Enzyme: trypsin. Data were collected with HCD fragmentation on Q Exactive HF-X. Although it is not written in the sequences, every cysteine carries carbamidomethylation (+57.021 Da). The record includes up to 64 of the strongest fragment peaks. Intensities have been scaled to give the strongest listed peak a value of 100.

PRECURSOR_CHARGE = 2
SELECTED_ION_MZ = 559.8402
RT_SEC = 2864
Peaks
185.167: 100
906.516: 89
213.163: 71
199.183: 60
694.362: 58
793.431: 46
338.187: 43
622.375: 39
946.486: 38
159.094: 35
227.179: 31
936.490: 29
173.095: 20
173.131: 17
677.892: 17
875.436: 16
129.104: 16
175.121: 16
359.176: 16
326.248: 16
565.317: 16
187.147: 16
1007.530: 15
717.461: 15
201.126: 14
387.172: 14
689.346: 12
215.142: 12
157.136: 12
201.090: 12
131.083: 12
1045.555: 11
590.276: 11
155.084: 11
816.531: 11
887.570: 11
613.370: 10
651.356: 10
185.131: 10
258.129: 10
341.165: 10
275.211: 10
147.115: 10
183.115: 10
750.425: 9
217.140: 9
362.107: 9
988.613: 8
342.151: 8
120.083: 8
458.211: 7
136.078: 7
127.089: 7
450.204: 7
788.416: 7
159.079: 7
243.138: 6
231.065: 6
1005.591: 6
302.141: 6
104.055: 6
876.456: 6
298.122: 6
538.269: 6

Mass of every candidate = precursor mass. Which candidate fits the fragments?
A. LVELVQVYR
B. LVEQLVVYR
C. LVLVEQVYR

Best fit: C

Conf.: confident, 99%
Assigned peaks: a(2) = 185.167, y(7) = 906.516, b(2) = 213.163, y(5) = 694.362, y(6) = 793.431, y(2) = 338.187, y(1) = 175.121, b(3) = 326.248, y(4) = 565.317, imm Y = 136.078, y(8) = 1005.591
Looks chimeric with: IAGEVLDTFR [z=2] - b(2) = 185.131, y(4) = 538.269, y(5) = 651.356, y(6) = 750.425, y(8) = 936.490, y(9) = 1007.530